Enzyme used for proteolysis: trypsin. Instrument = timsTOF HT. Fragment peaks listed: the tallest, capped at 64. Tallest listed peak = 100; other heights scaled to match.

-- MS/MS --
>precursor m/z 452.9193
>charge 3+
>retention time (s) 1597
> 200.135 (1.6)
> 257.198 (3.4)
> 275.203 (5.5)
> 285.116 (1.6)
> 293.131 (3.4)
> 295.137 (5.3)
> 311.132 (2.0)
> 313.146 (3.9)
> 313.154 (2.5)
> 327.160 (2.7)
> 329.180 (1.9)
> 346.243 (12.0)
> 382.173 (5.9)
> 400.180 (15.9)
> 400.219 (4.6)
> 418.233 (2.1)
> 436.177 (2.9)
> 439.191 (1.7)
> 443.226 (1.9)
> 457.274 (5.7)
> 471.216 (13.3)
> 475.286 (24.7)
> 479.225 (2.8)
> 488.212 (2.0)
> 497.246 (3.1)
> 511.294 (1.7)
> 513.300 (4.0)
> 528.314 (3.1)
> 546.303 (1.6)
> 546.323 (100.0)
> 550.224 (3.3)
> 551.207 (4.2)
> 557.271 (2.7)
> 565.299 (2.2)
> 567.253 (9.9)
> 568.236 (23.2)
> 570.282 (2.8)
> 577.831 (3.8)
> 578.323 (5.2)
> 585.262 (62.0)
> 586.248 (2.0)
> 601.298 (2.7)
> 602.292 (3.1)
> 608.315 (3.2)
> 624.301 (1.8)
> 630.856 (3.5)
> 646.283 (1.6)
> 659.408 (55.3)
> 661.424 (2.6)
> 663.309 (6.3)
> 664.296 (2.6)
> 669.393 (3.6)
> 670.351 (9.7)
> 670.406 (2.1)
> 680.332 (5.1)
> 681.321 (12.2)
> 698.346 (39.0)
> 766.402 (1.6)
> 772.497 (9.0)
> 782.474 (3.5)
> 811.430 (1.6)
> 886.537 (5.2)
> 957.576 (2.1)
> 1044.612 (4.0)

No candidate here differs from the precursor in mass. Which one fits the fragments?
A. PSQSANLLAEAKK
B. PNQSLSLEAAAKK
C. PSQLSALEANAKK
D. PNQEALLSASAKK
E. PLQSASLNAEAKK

Candidate A: PSQSANLLAEAKK. Matching b and y ions: 15 for A, 2 for B, 4 for C, 3 for D and 5 for E.

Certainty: 0.99
Peaks accounted for: [(275.203, "y2"), (346.243, "y3"), (475.286, "y4"), (546.323, "y5"), (659.408, "y6"), (772.497, "y7"), (886.537, "y8"), (957.576, "y9"), (1044.612, "y10"), (313.154, "b3"), (400.180, "b4"), (471.216, "b5"), (585.262, "b6"), (698.346, "b7"), (811.430, "b8"), (257.198, "y2-18"), (457.274, "y4-18"), (528.314, "y5-18"), (577.831, "y11-18^2"), (578.323, "y11-17^2"), (295.137, "b3-18"), (382.173, "b4-18"), (567.253, "b6-18"), (568.236, "b6-17"), (680.332, "b7-18"), (681.321, "b7-17"), (443.226, "a5"), (670.351, "a7"), (329.180, "int. EAK"), (400.219, "int. AEAK")]